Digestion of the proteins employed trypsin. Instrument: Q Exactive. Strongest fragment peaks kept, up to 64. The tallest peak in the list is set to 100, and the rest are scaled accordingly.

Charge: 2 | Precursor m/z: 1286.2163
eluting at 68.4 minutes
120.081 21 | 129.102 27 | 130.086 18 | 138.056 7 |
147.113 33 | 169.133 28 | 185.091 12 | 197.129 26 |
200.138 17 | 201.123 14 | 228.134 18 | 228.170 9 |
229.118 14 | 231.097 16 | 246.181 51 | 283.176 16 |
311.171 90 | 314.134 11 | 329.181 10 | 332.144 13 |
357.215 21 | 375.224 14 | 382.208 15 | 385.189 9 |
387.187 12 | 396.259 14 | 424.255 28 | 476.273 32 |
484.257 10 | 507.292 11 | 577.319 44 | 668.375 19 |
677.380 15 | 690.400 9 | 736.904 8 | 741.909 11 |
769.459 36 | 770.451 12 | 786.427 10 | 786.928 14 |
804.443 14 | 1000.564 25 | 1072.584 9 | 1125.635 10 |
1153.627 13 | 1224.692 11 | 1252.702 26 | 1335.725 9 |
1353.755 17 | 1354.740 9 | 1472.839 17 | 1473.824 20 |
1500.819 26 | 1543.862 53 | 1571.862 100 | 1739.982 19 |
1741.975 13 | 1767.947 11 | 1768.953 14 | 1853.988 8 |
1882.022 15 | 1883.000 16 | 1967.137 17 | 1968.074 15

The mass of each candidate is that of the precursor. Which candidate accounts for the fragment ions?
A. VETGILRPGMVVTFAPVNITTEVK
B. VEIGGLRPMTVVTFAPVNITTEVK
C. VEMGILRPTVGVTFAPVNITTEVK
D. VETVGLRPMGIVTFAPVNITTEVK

Option A. b and y ions matched in the spectrum: 19 for A, 17 for B, 17 for C and 17 for D.

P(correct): 99%
Peak labels: b15 (1571.862), int(PVN) (311.171), a15 (1543.862), y2 (246.181), y5 (577.319), b7 (769.459), y1 (147.113), y4 (476.273), int(PVNI) (424.255), int(PV-28) (169.133), y1-18 (129.102), b14 (1500.819), int(PV) (197.129), b12 (1252.702), y9 (1000.564), Imm-F (120.081), y3-18 (357.215), b13-18^2 (668.375), int(NI) (228.134), y1-17 (130.086), int(NI-28) (200.138), b13 (1353.755), int(ET) (231.097), b13^2 (677.380), b18 (1882.022), int(APVN) (382.208), a2 (201.123), y3 (375.224), y7 (804.443), b2 (229.118), b15^2+i (786.928), b11 (1153.627), int(TTE) (332.144), b4 (387.187), int(TTE-18) (314.134), b14-18^2 (741.909), b15^2 (786.427), int(PGMVV) (484.257), int(NIT) (329.181), y6 (690.400), y2-18 (228.170), int(PGMV) (385.189)